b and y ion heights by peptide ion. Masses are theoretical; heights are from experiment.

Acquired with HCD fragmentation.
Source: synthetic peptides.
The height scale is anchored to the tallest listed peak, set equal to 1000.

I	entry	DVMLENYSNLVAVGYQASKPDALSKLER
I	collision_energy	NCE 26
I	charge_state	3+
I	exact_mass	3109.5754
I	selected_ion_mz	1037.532
x=175.119 y=191 "y1"
x=215.103 y=630 "b2"
x=346.143 y=1000 "b3"
x=459.227 y=364 "b4"
x=514.790 y=50 "y9++"
x=588.270 y=163 "b5"
x=657.872 y=86 "y12++"
x=702.313 y=71 "b6"
x=803.433 y=142 "y14++"
x=816.494 y=130 "y7"
x=831.944 y=545 "y15++"
x=865.376 y=227 "b7"
x=881.478 y=255 "y16++"
x=916.997 y=567 "y17++"
x=966.531 y=580 "y18++"
x=1023.073 y=204 "y19++"
x=1028.573 y=409 "y9"
x=1080.095 y=253 "y20++"
x=1123.611 y=960 "y21++"
x=1179.535 y=84 "b10"
x=1205.142 y=488 "y22++"
x=1262.164 y=799 "y23++"
x=1314.738 y=94 "y12"
x=1326.685 y=876 "y24++"
x=1383.227 y=188 "y25++"
x=1448.709 y=139 "b13"
x=1448.747 y=139 "y26++"
x=1662.881 y=89 "y15"

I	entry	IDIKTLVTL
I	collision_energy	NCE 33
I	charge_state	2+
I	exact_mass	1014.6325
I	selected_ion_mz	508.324
x=132.102 y=587 "y1"
x=229.118 y=270 "b2"
x=233.150 y=1000 "y2"
x=332.218 y=23 "y3"
x=342.202 y=79 "b3"
x=442.776 y=43 "b8++"
x=470.297 y=153 "b4"
x=571.345 y=239 "b5"
x=674.445 y=118 "y6"
x=684.429 y=261 "b6"
x=783.497 y=333 "b7"
x=787.529 y=118 "y7"
x=884.545 y=136 "b8"
x=902.556 y=110 "y8"

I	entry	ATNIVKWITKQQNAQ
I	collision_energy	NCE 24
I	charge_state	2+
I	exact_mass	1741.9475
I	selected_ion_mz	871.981
x=147.076 y=180 "y1"
x=287.135 y=351 "b3"
x=332.156 y=138 "y3"
x=400.219 y=811 "b4"
x=460.215 y=222 "y4"
x=499.287 y=745 "b5"
x=588.274 y=244 "y5"
x=622.841 y=148 "y10++"
x=627.382 y=103 "b6"
x=642.377 y=39 "b11++"
x=672.375 y=116 "y11++"
x=706.406 y=139 "b12++"
x=716.369 y=314 "y6"
x=728.917 y=72 "y12++"
x=763.428 y=479 "b13++"
x=785.939 y=200 "y13++"
x=798.946 y=1000 "b14++"
x=813.462 y=410 "b7"
x=817.416 y=638 "y7"
x=836.462 y=46 "y14++"
x=926.546 y=668 "b8"
x=930.500 y=360 "y8"
x=1027.594 y=269 "b9"
x=1116.580 y=739 "y9"
x=1155.688 y=234 "b10"
x=1244.675 y=568 "y10"
x=1343.743 y=243 "y11"
x=1411.806 y=151 "b12"